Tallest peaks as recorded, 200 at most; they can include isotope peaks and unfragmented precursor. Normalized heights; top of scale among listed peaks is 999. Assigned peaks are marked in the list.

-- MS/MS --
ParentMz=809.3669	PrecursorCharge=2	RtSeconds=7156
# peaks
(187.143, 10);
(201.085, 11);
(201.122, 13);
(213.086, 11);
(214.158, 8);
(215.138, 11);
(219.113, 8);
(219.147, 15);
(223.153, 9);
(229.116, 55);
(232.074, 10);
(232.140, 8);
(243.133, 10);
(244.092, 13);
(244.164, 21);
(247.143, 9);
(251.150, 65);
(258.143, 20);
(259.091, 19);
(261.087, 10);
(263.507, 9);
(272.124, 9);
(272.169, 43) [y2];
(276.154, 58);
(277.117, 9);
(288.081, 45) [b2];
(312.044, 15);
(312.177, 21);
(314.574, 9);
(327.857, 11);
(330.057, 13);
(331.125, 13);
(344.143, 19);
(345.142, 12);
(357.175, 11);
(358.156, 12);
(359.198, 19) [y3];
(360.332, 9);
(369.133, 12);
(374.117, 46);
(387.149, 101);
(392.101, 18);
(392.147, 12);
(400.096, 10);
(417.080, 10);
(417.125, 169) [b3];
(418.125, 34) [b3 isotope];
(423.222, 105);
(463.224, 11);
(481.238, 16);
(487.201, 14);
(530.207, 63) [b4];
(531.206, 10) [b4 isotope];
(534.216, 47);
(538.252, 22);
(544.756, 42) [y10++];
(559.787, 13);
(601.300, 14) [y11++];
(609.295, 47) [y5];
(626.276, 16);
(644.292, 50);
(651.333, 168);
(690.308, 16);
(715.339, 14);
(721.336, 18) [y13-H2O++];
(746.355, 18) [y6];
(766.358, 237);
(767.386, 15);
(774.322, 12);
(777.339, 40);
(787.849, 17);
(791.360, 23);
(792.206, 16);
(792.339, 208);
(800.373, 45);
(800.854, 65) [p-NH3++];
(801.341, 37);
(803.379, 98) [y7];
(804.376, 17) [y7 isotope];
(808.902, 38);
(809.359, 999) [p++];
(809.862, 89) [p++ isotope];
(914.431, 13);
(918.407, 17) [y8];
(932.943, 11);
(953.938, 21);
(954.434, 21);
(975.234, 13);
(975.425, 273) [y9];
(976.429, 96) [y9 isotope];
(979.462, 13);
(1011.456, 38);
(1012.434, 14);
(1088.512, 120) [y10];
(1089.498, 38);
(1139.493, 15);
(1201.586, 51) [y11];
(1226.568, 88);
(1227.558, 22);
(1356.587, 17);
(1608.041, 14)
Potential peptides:
* (carb)-DEELLGDGHSYSPR 99%
Mods: carbamylation on the N-terminus
Elemental formula: C67H100N20O27
Calculated monoisotopic mass: 1616.7067 Da
Precursor error: +7.8 ppm
Explained intensity: 51%
Bonds covered: 10 of 13
Protein: Proteasome subunit beta type-4 (PSMB4, P28070)
Species: Homo sapiens
Observed mass: 1616.719 Da

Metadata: Organism of origin: Homo sapiens. Peptide fragmentation: HCD.